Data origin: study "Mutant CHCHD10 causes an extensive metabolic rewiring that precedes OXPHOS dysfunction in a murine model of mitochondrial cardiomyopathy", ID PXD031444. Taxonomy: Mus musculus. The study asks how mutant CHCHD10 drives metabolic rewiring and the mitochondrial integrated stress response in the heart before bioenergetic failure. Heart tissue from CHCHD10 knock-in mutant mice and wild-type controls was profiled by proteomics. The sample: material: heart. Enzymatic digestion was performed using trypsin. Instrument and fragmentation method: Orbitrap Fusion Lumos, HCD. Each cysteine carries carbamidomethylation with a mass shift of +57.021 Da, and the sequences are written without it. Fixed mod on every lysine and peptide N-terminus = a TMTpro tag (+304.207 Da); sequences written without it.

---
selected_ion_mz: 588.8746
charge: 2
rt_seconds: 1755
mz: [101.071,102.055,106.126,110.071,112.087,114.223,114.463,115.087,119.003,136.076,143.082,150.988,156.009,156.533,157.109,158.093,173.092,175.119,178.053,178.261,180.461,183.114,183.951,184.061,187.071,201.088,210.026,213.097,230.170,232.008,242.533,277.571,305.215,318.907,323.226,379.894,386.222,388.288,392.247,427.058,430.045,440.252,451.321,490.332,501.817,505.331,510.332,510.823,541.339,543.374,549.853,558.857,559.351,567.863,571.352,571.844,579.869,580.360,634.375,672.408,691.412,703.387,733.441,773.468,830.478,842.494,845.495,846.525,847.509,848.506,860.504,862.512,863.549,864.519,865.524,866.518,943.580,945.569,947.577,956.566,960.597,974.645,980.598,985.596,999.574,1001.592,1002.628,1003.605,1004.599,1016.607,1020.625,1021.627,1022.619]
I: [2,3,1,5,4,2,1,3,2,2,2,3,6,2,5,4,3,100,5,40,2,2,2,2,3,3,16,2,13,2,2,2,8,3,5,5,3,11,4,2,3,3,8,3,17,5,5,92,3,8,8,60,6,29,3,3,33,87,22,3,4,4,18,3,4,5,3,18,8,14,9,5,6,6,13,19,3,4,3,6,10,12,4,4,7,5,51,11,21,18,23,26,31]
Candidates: {"SIEVLRR": "85%"}
Modified residues: only the fixed ones
Elemental formula: C45[13C]7H94N14[15N]2O14
Calculated monoisotopic mass: 1175.7311 Da
Precursor error: +3.0 ppm
Matched intensity: 37%
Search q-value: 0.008
Neutral mass: 1175.735 Da
Stretches of unproven order: none
Assigned peaks: {"102.055": "immonium E", "112.087": "immonium R-NH3", "157.109": "y1-H2O", "158.093": "y1-NH3", "175.119": "y1", "305.215": "intact tag", "392.247": "b1", "501.817": "b6++", "505.331": "b2", "543.374": "y4", "579.869": "parent-H2O++", "580.360": "parent-NH3++", "634.375": "b3", "733.441": "b4", "846.525": "b5", "985.596": "b6-NH3", "1002.628": "b6"}